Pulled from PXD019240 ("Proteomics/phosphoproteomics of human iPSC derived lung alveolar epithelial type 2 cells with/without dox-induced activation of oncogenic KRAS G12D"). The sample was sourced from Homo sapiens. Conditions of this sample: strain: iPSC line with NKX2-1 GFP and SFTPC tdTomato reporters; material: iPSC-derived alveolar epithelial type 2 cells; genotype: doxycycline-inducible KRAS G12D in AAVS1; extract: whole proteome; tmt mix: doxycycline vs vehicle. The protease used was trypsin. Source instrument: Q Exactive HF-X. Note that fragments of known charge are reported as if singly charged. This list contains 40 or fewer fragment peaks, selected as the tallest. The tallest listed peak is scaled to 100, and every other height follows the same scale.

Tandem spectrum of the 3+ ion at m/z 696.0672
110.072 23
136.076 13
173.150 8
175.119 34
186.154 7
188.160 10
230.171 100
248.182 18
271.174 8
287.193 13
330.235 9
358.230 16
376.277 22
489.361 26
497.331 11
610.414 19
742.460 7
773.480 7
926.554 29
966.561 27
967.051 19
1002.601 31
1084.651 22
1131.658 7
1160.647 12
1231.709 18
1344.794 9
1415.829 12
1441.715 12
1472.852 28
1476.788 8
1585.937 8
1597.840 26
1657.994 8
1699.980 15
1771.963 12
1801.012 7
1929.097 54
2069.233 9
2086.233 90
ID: [+229.1629]-GPLLYC[+57.0215]ARPPQDLK[+229.1629]
Probability correct: 99%
Formula: C89[13C]8H158N22[15N]2O24S | Error: -0.6 ppm | Matched intensity: 35% | Backbone bonds with an ion: 7 of 13 | Observed mass: 2085.180 Da | Residues whose order the peaks leave open: P2-L3, C6-R8, P9-D12
Fragment annotation: 376.277 -> y1; 489.361 -> y2; 926.554 -> y6; 1476.788 -> y10; 287.193 -> b1; 497.331 -> b3; 610.414 -> b4; 773.480 -> b5; 1160.647 -> b8; 1597.840 -> b12; 136.076 -> imm Y; 230.171 -> cleaved tag